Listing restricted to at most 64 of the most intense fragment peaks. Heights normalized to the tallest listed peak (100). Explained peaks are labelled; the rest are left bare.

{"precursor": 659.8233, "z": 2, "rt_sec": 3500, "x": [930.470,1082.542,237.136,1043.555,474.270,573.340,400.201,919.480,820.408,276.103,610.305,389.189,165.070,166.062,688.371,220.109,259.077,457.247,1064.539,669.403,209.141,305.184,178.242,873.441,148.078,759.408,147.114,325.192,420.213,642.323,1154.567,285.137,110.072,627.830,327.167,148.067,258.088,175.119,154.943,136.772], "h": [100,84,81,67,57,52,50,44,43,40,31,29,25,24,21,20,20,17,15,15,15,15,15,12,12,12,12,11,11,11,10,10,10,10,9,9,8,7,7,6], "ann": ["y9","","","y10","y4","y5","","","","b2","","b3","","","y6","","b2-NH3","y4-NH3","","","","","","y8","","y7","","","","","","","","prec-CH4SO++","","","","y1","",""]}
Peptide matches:
* M[Oxidation]QLGNADVPTTR, 99%
Chemical formula: C53H91N17O20S
Error: -2.0 ppm
Matched intensity: 42%
Bond coverage: 8 of 11
Species: Caenorhabditis elegans
Order not shown by the fragments: M1-Q2, P9-T11

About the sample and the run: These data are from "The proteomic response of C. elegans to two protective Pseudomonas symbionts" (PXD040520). The sample was obtained from Caenorhabditis elegans. The sample: material: whole body; genotype: wild type; treatment: Pseudomonas lurida MYb11; time: 12 h post L4 (young adult); medium: peptone-free medium plates. Proteins were cut into peptides with trypsin. Fragment spectra were generated by HCD and measured on Orbitrap Fusion Lumos.